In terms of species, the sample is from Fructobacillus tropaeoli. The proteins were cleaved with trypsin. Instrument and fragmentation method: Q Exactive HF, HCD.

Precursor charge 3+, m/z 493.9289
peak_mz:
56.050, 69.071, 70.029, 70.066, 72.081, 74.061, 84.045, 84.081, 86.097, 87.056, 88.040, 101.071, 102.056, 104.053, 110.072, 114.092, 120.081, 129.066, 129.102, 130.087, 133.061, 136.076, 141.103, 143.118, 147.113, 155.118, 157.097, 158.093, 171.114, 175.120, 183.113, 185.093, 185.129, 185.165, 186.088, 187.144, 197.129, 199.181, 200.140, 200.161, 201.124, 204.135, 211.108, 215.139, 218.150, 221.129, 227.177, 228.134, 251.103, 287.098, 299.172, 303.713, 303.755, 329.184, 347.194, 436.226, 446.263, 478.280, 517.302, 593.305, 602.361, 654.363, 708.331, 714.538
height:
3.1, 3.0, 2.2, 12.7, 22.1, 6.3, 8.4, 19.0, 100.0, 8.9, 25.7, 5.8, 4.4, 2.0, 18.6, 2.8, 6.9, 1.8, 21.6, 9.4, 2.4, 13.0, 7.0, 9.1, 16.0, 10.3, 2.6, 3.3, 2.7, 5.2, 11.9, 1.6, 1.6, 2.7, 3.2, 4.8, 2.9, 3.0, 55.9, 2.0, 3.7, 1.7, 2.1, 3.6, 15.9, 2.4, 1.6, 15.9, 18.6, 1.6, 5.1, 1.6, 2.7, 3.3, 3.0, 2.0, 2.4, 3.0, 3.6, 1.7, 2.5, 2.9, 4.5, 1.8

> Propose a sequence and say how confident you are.
NILNAYHHAVEAK, 99%

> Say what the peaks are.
[(86.097, "Imm-L/I"), (200.140, "a2"), (72.081, "Imm-V"), (129.102, "y1-H2O"), (84.081, "Imm-K-NH3"), (110.072, "Imm-H"), (147.113, "y1"), (218.150, "y2"), (228.134, "b2"), (136.076, "Imm-Y"), (130.087, "y1-NH3"), (143.118, "AV-CO internal"), (87.056, "a1"), (84.045, "Imm-E-H2O"), (74.061, "y1^2"), (299.172, "LNA internal"), (102.056, "Imm-E"), (201.124, "y2-NH3"), (517.302, "y5"), (329.184, "y3-H2O"), (158.093, "NA-CO internal"), (186.088, "NA internal"), (199.181, "IL-CO internal"), (347.194, "y3"), (654.363, "y6"), (171.114, "AV internal"), (446.263, "y4"), (211.108, "b2-NH3"), (227.177, "IL internal")]

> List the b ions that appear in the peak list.
b2.

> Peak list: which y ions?
y1, y2, y3, y4, y5 and y6.

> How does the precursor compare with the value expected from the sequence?
With a calculated m/z of 493.9283, the error comes to +1.3 ppm.

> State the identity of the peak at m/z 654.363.
Ion: y6. m/z: 654.363. Corresponds to the last 6 residues (HAVEAK), charge 1+.